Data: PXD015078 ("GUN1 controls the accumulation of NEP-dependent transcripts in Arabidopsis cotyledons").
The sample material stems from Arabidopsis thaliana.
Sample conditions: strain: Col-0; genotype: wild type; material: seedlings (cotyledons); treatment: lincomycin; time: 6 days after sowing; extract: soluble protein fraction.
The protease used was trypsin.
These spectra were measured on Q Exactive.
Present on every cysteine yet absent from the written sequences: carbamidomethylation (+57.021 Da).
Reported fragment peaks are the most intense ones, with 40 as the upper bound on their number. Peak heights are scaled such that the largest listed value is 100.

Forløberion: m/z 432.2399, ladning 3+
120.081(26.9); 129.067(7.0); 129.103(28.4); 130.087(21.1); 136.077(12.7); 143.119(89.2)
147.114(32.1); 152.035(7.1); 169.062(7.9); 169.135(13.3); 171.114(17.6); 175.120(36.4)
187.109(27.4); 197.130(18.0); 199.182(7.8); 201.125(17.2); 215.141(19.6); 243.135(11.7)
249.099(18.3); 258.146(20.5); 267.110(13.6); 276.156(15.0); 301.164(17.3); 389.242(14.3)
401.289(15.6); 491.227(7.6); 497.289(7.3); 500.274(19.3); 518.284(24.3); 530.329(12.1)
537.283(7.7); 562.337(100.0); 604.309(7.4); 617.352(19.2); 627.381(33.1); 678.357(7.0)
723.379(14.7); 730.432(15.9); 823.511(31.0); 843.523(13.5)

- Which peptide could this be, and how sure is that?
  GQEHLLVELEK
Posterior probability: 99%
Runners-up: none in contention

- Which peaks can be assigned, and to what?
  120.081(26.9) [n/a]; 129.067(7.0) [n/a]; 129.103(28.4) [y1-H2O+]; 130.087(21.1) [y1-NH3+]; 136.077(12.7) [n/a]; 143.119(89.2) [n/a]
147.114(32.1) [y1+]; 152.035(7.1) [n/a]; 169.062(7.9) [b2-NH3+]; 169.135(13.3) [n/a]; 171.114(17.6) [n/a]; 175.120(36.4) [n/a]
187.109(27.4) [n/a]; 197.130(18.0) [n/a]; 199.182(7.8) [n/a]; 201.125(17.2) [n/a]; 215.141(19.6) [n/a]; 243.135(11.7) [n/a]
249.099(18.3) [n/a]; 258.146(20.5) [y2-H2O+]; 267.110(13.6) [n/a]; 276.156(15.0) [y2+]; 301.164(17.3) [n/a]; 389.242(14.3) [y3+]
401.289(15.6) [n/a]; 491.227(7.6) [n/a]; 497.289(7.3) [n/a]; 500.274(19.3) [y4-H2O+]; 518.284(24.3) [y4+]; 530.329(12.1) [n/a]
537.283(7.7) [n/a]; 562.337(100.0) [n/a]; 604.309(7.4) [n/a]; 617.352(19.2) [y5+]; 627.381(33.1) [n/a]; 678.357(7.0) [b6+]
723.379(14.7) [n/a]; 730.432(15.9) [y6+]; 823.511(31.0) [n/a]; 843.523(13.5) [y7+]